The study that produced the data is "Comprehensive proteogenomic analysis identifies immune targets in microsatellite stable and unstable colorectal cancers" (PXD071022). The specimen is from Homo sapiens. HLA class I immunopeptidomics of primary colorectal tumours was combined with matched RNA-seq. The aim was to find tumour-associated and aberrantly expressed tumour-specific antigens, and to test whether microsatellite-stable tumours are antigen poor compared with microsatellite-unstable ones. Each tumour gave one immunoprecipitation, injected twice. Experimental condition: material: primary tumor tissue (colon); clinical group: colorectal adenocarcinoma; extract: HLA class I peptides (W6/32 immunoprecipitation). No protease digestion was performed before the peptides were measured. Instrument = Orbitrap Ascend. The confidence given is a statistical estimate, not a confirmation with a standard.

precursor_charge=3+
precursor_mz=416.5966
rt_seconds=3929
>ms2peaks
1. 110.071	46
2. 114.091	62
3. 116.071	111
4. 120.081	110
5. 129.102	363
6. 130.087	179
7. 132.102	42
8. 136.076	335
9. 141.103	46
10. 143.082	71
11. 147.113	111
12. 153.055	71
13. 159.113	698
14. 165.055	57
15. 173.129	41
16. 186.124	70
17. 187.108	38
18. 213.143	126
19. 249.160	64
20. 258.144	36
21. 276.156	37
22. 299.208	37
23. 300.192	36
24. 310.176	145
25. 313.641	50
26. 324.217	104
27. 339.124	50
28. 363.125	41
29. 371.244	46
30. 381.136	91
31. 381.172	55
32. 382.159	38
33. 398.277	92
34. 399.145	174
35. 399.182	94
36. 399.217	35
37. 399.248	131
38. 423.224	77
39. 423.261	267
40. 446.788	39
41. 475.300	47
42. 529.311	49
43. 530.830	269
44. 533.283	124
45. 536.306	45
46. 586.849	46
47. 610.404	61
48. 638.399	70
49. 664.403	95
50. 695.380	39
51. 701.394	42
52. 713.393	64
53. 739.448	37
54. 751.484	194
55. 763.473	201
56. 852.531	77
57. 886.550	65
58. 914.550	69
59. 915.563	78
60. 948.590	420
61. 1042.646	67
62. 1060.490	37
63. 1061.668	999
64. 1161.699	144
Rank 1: SVLGKVKIFEK (confidence 0.99)
Theoretical neutral mass: 1246.7649 Da; Precursor mass error: +2.4 ppm; Share of listed intensity explained: 48%; Bond coverage: 8 of 10; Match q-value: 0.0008; Protein's organism: Homo sapiens; Order taken from the database: S1-V2, G4-K5
Ion assignments: 120.08 [F immonium]; 129.10 [y1-H2O]; 130.09 [y1-NH3]; 147.11 [y1]; 159.11 [a2]; 186.12 [internal GK]; 187.11 [b2]; 258.14 [y2-H2O]; 276.16 [y2]; 299.21 [internal LGK]; 300.19 [b3]; 398.28 [internal VLGK]; 423.22 [y3]; 536.31 [y4]; 664.40 [y5]; 763.47 [y6]; 948.59 [y8]; 1061.67 [y9]